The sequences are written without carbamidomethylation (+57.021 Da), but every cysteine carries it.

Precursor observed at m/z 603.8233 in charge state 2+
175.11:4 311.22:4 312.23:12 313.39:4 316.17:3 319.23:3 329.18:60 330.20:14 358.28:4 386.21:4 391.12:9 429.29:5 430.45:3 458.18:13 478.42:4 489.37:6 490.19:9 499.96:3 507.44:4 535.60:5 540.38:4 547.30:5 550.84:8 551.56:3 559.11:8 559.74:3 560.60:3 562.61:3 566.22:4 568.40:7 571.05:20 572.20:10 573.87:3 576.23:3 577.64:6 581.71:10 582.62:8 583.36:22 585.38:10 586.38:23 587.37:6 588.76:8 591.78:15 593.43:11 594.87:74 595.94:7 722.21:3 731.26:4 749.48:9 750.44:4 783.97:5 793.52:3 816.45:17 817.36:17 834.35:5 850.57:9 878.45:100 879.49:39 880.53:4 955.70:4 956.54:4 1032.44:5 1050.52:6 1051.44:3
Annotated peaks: y1 (175.11), y3 (329.18), y4 (458.18), y8 (816.45), y10 2+ (568.40), b3 (391.12), b7 (749.48), b8 (878.45), b10 (1032.44), y3-H2O (311.22), y3-NH3 (312.23), parent-H2O 2+ (594.87), b7 iso1 (750.44), b8 iso1 (879.49)
What it could be: {"AYRGSLTEPGR": "confident, 99%"}
Molecular formula: C51H83N17O17
Calculated monoisotopic mass: 1205.6153 Da
Error: +13.9 ppm
Explained intensity: 51%
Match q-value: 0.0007

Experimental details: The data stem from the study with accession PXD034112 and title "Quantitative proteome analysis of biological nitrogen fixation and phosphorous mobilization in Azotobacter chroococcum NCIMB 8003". Label-free quantitative proteomics of the free-living diazotroph Azotobacter chroococcum grown under nitrogen-fixing (diazotrophic) and/or phosphorus-mobilizing conditions. Cells were sampled at matched growth and consumption rates to compare proteome changes between conditions. The dataset was later reanalysed to test how statistical methods affect functional enrichment. Conditions of this sample: organism: Azotobacter chroococcum; strain: NCIMB 8003; material: cells. The digest was prepared with trypsin. Spectra were recorded on Orbitrap Fusion using CID fragmentation. The fragment scans are low resolution (about ±0.5 m/z).